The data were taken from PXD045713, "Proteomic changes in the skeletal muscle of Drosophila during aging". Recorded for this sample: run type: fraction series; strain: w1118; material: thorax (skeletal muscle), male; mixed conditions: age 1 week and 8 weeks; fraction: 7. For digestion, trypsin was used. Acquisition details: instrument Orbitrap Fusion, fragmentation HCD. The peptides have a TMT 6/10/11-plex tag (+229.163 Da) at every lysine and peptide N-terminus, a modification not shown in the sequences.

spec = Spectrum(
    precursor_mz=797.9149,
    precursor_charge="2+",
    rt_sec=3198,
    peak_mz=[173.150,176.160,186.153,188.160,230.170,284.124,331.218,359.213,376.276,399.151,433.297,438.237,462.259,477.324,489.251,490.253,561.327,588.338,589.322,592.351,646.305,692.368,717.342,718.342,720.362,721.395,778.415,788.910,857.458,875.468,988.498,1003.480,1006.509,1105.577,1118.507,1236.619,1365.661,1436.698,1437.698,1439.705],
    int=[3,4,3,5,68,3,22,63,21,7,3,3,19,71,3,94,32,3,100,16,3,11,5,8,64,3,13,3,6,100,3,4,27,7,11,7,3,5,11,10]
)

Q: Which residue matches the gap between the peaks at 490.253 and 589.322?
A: The gap equals 99.069 and corresponds to valine (V), which has a residue mass of 99.068.

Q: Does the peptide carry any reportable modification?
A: Modifications to report: none.

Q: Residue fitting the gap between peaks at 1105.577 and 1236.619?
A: Measured gap 131.042 versus residue mass 131.040: a match to methionine (M).

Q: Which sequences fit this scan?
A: EMVMPGEDTK
Estimated probability: 99%
Could also be: none in contention

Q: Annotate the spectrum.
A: intact tag = 230.170; internal PGE = 284.124; a(1) = 331.218; b(1) = 359.213; y(1) = 376.276; internal PGED = 399.151; y(6) 2+ = 438.237; a(2) = 462.259; y(2) = 477.324; b(2) = 490.253; a(3) = 561.327; b(3) = 589.322; y(3) = 592.351; a(4) = 692.368; b(4) = 720.362; y(4) = 721.395; y(5) = 778.415; precursor-H2O 2+ = 788.910; y(6)-H2O = 857.458; y(6) = 875.468; y(7)-H2O = 988.498; b(7) = 1003.480; y(7) = 1006.509; y(8) = 1105.577; b(8) = 1118.507; y(9) = 1236.619

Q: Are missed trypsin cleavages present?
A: Count: 0.

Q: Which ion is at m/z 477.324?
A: m/z 477.324 = y(2); the last 2 residues (TK), charge 1+.

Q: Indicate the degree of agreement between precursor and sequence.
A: Since the calculated m/z is 797.9147, the error works out to +0.3 ppm.

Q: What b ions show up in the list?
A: b1, b2, b3, b4, b7 and b8.